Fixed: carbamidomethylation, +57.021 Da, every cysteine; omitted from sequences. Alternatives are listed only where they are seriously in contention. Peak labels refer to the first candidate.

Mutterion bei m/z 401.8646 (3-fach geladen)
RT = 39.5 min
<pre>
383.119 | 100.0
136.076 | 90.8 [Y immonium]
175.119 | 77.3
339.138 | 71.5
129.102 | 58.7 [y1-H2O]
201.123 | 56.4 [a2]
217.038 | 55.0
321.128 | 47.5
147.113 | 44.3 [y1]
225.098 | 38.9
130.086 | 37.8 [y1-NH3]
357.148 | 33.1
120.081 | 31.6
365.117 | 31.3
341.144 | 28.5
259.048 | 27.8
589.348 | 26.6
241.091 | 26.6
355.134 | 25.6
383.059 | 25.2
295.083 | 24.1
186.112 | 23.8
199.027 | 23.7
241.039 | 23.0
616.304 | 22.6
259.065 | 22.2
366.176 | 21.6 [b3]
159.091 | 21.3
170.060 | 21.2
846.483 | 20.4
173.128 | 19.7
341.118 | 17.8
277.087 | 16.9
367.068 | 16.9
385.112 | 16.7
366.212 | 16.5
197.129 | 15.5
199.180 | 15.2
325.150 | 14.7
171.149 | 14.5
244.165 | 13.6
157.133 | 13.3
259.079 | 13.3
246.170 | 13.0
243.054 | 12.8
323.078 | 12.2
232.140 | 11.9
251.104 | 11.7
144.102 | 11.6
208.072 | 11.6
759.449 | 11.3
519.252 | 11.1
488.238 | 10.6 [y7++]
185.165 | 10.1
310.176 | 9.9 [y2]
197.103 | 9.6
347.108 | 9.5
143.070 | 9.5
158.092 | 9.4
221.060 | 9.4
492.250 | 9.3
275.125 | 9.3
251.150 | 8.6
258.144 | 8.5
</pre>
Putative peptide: DIHHIDYYK
ID confidence: 99%
Also possible: none close
Molecular formula: C56H78N14O16
Explained intensity: 21%
Backbone bonds with an ion: 4 of 8
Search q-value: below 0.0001
Precursor neutral mass: 1202.572 Da
Residues the ladder does not order: D1-I2, H4-Y7

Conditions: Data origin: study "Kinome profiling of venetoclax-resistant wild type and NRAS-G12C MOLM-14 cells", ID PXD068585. The sample was obtained from Homo sapiens. Recorded for this sample: strain: MOLM-14; material: cells; genotype: NRAS G12C; extract: multiplexed kinase inhibitor bead enrichment. Protease for the digest: trypsin. Run on Q Exactive HF, fragmented with HCD.